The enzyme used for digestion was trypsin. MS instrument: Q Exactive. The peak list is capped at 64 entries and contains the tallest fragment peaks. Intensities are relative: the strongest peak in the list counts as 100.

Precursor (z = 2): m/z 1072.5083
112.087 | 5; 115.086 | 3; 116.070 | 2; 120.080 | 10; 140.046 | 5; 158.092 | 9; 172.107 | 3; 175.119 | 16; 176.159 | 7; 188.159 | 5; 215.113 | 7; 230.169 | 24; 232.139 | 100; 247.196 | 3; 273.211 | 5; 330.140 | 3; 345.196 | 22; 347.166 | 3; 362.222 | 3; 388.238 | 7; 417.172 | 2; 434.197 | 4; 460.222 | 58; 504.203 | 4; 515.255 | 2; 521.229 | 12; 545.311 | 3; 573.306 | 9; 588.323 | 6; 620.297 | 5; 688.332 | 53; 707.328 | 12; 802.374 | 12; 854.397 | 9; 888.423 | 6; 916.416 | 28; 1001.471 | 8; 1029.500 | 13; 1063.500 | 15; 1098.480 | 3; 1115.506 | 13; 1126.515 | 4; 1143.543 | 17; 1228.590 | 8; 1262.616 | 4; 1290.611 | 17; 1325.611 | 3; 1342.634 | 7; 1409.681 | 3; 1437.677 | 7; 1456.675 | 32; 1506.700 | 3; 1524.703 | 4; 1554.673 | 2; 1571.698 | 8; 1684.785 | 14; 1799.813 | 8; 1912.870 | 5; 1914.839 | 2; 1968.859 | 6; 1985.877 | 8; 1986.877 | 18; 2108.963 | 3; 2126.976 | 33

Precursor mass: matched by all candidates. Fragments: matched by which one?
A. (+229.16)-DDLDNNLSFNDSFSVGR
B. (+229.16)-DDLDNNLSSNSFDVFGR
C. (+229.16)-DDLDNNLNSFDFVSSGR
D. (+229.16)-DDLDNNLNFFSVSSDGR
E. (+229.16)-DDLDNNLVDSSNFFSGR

(D)
Matched fragment ions of the b and y series: 17 for A, 17 for B, 19 for C, 28 for D and 17 for E.

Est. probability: 0.99
Fragment assignments:
112.09 → imm(R-NH3)
120.08 → imm(F)
158.09 → y_1-NH3
175.12 → y_1
215.11 → y_2-NH3
230.17 → whole tag
232.14 → y_2
330.14 → y_3-NH3
345.20 → b_1
347.17 → y_3
417.17 → y_4-NH3
434.20 → y_4
460.22 → b_2
504.20 → y_5-NH3
521.23 → y_5
545.31 → a_3
573.31 → b_3
620.30 → y_6
688.33 → b_4
707.33 → y_7
802.37 → b_5
854.40 → y_8
888.42 → a_6
916.42 → b_6
1001.47 → y_9
1029.50 → b_7
1063.50 → parent-H2O++
1098.48 → y_10-NH3
1115.51 → y_10
1126.52 → b_8-NH3
1143.54 → b_8
1228.59 → y_11
1262.62 → a_9
1290.61 → b_9
1325.61 → y_12-NH3
1342.63 → y_12
1409.68 → a_10
1437.68 → b_10
1456.68 → y_13
1506.70 → b_11-H2O
1524.70 → b_11
1554.67 → y_14-NH3
1571.70 → y_14
1684.79 → y_15
1799.81 → y_16
1912.87 → b_15